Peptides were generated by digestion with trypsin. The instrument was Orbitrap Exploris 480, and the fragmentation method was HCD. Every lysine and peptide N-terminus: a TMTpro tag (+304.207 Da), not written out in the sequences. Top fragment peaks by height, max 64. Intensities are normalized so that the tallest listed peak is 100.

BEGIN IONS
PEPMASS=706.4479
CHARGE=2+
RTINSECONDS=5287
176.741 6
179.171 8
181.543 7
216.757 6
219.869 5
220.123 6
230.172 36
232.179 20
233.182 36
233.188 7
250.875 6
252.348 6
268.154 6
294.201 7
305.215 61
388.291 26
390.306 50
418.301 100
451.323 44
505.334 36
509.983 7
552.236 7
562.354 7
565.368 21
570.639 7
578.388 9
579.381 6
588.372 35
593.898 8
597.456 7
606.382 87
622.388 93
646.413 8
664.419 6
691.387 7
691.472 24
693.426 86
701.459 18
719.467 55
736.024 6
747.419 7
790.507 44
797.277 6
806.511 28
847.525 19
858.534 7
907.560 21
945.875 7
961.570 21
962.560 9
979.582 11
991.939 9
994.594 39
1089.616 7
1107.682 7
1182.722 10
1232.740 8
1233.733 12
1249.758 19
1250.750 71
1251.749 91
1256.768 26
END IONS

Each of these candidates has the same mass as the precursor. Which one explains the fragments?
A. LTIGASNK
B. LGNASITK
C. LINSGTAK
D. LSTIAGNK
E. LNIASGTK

D fits best. Compare the matched b and y ions: 6 for A, 5 for B, 4 for C, 14 for D and 4 for E.

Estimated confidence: 99%
Marked peaks: y1 451.323; y2 565.368; y3 622.388; y4 693.426; y5 806.511; y6 907.560; y7 994.594; b1 418.301; b2 505.334; b3 606.382; b4 719.467; b5 790.507; b6 847.525; b7 961.570; b3-H2O 588.372; b4-H2O 701.459; a1 390.306; a3 578.388; a4 691.472; intact tag 305.215